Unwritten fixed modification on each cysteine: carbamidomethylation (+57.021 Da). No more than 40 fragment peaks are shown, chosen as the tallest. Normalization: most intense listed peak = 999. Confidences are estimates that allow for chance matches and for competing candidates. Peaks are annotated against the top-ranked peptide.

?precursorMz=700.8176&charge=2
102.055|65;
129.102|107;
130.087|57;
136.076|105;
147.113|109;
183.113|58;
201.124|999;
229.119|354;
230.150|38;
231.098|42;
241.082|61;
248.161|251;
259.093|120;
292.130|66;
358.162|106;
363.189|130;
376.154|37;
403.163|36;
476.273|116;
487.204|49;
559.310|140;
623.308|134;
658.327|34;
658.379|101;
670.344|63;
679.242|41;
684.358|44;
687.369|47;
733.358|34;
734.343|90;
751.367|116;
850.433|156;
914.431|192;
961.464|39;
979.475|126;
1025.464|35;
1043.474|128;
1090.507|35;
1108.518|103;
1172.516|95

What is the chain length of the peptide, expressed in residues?
Residues: 11.

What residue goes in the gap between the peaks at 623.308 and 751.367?
Spacing 128.059 -> glutamine (Q), residue mass 128.059.

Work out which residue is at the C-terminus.
K = lysine.

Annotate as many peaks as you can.
147.11 -> y1, 248.16 -> y2, 363.19 -> y3, 476.27 -> y4, 623.31 -> y5, 751.37 -> y6, 914.43 -> y7, 1043.47 -> y8, 1172.52 -> y9, 229.12 -> b2, 358.16 -> b3, 487.20 -> b4, 129.10 -> y1-H2O, 130.09 -> y1-NH3, 230.15 -> y2-H2O, 559.31 -> y5-CH4SO, 687.37 -> y6-CH4SO, 733.36 -> y6-H2O, 734.34 -> y6-NH3, 850.43 -> y7-CH4SO, 979.48 -> y8-CH4SO, 1025.46 -> y8-H2O, 1108.52 -> y9-CH4SO, 201.12 -> a2, 231.10 -> EE-CO internal, 241.08 -> EE-H2O internal, 259.09 -> EE internal, 292.13 -> YQ internal, 376.15 -> M(+15.99)ID internal, 102.06 -> immonium E, 136.08 -> immonium Y

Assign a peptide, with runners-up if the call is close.
DLEEYQM(+15.99)IDTK
ID confidence: 0.99

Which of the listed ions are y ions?
y1, y2, y3, y4, y5, y6, y7, y8 and y9.

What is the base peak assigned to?
The peak at m/z 201.124 belongs to a2, i.e. the first 2 residues (DL), charge 1+, minus CO.

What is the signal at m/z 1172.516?
Peak m/z 1172.516 -> y9: the last 9 residues (EEYQMIDTK), charge 1+.